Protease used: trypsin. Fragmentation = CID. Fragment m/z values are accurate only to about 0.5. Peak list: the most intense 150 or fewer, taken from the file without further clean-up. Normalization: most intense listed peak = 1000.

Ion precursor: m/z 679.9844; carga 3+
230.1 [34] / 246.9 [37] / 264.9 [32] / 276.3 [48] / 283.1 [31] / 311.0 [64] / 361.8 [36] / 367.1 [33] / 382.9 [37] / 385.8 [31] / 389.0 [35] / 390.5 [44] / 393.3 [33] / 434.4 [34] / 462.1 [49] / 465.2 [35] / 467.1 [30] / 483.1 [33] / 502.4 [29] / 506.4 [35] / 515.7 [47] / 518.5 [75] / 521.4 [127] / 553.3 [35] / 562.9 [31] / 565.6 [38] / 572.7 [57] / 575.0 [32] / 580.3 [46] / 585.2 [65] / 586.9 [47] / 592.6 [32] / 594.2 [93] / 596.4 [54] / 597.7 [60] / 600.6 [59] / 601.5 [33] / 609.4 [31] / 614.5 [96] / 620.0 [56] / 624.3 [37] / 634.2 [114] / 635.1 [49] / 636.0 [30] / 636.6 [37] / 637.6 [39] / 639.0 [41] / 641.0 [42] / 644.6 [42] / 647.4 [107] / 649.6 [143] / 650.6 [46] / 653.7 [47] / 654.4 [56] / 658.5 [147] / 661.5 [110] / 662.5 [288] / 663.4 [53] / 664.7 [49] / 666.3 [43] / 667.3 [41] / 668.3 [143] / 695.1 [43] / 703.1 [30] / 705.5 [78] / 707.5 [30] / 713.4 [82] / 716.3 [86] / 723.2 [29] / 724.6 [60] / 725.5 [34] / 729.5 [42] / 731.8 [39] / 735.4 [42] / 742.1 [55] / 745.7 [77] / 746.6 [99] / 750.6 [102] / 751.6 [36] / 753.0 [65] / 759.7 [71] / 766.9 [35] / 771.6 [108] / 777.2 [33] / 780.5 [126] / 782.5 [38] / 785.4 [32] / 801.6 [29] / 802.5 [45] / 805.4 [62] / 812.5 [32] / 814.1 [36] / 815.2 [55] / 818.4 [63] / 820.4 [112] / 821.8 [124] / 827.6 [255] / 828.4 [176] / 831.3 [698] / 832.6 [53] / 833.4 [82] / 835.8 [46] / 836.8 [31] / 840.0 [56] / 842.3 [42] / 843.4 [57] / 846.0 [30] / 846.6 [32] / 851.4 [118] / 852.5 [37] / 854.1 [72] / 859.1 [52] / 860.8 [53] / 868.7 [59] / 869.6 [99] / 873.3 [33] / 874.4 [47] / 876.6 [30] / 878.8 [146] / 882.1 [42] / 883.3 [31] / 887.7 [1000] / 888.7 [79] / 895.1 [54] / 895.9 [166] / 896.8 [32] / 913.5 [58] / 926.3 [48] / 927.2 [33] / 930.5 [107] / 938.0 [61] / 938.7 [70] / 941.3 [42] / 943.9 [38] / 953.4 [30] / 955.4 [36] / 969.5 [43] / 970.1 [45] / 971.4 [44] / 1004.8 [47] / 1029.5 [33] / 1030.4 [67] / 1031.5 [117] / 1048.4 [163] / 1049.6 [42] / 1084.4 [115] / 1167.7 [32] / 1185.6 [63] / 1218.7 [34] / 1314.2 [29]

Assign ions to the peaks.
521.4 (y4); 634.2 (y5); 820.4 (y6); 594.2 (y9 2+); 658.5 (y10 2+); 716.3 (y11 2+); 780.5 (y12 2+); 831.3 (y13 2+); 887.7 (y14 2+); 723.2 (b6); 851.4 (b7); 771.6 (y12-H2O 2+); 833.4 (b7-H2O); 750.6 (b12-H2O 2+); 635.1 (y5 isotope); 852.5 (b7 isotope)

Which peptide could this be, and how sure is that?
YTITEDQHTEWISC[Carbamidomethyl]VR, 99%

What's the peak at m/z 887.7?
The signal at m/z 887.7 is annotated y14 2+: the last 14 residues (ITEDQHTEWISCVR), charge 2+.